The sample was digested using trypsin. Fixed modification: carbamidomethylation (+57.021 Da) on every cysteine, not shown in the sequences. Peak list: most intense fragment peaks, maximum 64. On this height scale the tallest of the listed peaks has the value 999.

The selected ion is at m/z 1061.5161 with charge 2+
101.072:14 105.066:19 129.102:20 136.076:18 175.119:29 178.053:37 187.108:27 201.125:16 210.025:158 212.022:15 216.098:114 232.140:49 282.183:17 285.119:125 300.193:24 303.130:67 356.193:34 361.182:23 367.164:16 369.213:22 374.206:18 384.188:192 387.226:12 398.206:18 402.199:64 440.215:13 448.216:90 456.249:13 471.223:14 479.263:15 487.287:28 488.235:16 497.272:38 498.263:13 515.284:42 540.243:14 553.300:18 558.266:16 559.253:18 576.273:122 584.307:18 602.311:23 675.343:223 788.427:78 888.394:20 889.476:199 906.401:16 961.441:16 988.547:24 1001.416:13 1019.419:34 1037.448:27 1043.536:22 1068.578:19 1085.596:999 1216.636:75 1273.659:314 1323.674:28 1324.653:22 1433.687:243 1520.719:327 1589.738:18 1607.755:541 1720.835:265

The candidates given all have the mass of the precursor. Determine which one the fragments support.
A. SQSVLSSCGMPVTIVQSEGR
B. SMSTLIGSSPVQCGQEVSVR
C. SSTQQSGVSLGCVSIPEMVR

(A)
Match counts for b and y ions: 23 for A, 1 for B and 1 for C.

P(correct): 99%
Fragment annotation: {"175.119": "y(1)", "232.140": "y(2)", "361.182": "y(3)", "448.216": "y(4)", "576.273": "y(5)", "675.343": "y(6)", "788.427": "y(7)", "889.476": "y(8)", "988.547": "y(9)", "1085.596": "y(10)", "1216.636": "y(11)", "1273.659": "y(12)", "1433.687": "y(13)", "1520.719": "y(14)", "1607.755": "y(15)", "1720.835": "y(16)", "216.098": "b(2)", "303.130": "b(3)", "402.199": "b(4)", "515.284": "b(5)", "602.311": "b(6)", "906.401": "b(9)", "1037.448": "b(10)", "558.266": "y(5)-H2O", "559.253": "y(5)-NH3", "1068.578": "y(10)-NH3", "1589.738": "y(15)-H2O", "285.119": "b(3)-H2O", "384.188": "b(4)-H2O", "497.272": "b(5)-H2O", "584.307": "b(6)-H2O", "888.394": "b(9)-H2O", "374.206": "a(4)", "487.287": "a(5)", "187.108": "internal SV", "201.125": "internal LS", "282.183": "internal SVL-H2O", "300.193": "internal SVL", "387.226": "internal SVLS", "101.072": "Imm-Q"}